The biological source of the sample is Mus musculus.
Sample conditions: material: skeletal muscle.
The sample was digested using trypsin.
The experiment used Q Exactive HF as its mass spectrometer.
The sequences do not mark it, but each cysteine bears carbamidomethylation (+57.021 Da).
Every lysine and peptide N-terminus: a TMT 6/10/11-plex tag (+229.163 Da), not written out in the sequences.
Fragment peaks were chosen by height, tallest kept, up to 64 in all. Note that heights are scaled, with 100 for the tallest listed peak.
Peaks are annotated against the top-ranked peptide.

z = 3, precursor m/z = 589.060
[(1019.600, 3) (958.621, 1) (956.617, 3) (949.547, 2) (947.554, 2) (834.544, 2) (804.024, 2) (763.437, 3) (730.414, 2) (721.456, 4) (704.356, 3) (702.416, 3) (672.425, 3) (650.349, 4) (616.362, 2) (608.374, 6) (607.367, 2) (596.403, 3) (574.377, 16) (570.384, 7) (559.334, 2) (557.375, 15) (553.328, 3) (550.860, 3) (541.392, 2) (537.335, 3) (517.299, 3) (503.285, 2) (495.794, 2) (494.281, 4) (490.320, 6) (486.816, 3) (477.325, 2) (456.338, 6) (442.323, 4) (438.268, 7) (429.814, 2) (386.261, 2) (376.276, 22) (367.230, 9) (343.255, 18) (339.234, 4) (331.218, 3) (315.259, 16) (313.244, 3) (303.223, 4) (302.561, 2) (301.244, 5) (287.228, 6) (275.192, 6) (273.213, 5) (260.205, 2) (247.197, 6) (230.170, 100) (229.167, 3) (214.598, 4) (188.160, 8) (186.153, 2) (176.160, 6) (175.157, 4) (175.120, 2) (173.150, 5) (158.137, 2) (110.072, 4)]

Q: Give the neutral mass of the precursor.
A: M = (m/z − 1.00728) × 3 = 1764.158 Da.

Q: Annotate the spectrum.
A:
imm H: 110.072
tag ion: 230.170
a1: 339.234
b1: 367.230
y1: 376.276
b2: 438.268
y2: 477.325
b3: 537.335
y3: 574.377
b7++: 596.403
b4: 608.374
b5: 721.456
b6: 834.544

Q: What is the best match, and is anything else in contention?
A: HAVALLKPTK
ID confidence: secure

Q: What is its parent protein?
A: Ubiquinone biosynthesis monooxygenase COQ6, mitochondrial (Coq6, Q8R1S0), residues 324 to 333.